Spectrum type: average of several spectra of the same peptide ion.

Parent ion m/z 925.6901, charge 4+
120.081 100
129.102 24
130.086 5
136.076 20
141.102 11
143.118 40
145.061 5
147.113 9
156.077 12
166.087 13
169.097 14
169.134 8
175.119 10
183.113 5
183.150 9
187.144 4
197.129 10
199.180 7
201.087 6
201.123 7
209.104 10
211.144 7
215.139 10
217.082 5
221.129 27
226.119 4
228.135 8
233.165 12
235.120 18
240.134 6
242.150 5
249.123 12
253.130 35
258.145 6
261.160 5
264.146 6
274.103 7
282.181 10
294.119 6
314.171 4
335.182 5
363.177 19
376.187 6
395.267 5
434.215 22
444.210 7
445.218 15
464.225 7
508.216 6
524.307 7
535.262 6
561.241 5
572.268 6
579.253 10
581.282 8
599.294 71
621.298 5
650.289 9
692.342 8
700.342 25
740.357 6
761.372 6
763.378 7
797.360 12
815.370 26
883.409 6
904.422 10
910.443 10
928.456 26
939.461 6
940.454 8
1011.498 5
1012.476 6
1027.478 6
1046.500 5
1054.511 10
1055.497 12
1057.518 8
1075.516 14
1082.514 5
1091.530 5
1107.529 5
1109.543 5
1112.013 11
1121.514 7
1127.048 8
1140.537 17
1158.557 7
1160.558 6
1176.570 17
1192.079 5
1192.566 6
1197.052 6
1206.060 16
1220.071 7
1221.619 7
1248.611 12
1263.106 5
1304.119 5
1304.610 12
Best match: VASGEAGGITQHIGAYHVETEN(deam)GMITFLDTPGHAAF
Probability correct: 0.99
Modifications: deamidation on N22
Elemental formula: C163H243N43O54S
Theoretical neutral mass: 3698.7311 Da
Protein: Translation initiation factor IF-2 (infB, P0A705)
Position in protein: 416-451
Species: Escherichia coli
Order not shown by the fragments: V1-S3, G4-E5, A6-G7, G8-I13, G14-E19, T20-E21, P31-G32, H33-A35
What each peak is: y1 at 166.087, y4 at 445.218, y6 at 599.294, y7 at 700.342, y8 at 815.370, y9 at 928.456, y10 at 1075.516, y11 at 1176.570, b3 at 258.145, b5 at 444.210, b7 at 572.268, b13 at 1221.619, b19++ at 939.461, b21++ at 1054.511, b22++ at 1112.013, b23++ at 1140.537, b24++ at 1206.060, y8-H2O at 797.360, y10-H2O at 1057.518, y11-H2O at 1158.557, b3-H2O at 240.134, b24-H2O++ at 1197.052, b26-H2O++ at 1304.119, b26-NH3++ at 1304.610, a2 at 143.118, internal SG at 145.061, internal IT-CO at 187.144, internal IT-H2O at 197.129, internal EA at 201.087, internal HA at 209.104, internal IT at 215.139, internal DT at 217.082, internal TF-CO at 221.129, internal GGI at 228.135, internal FL-CO at 233.165, internal IGA at 242.150, internal TF at 249.123, internal FL at 261.160, internal SGE at 274.103, internal PGHA at 363.177, internal FLD at 376.187, internal PGHAA at 434.215, imm. F at 120.081, imm. Y at 136.076

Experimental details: In terms of species, the sample is from Escherichia coli. Fragmentation technique: HCD.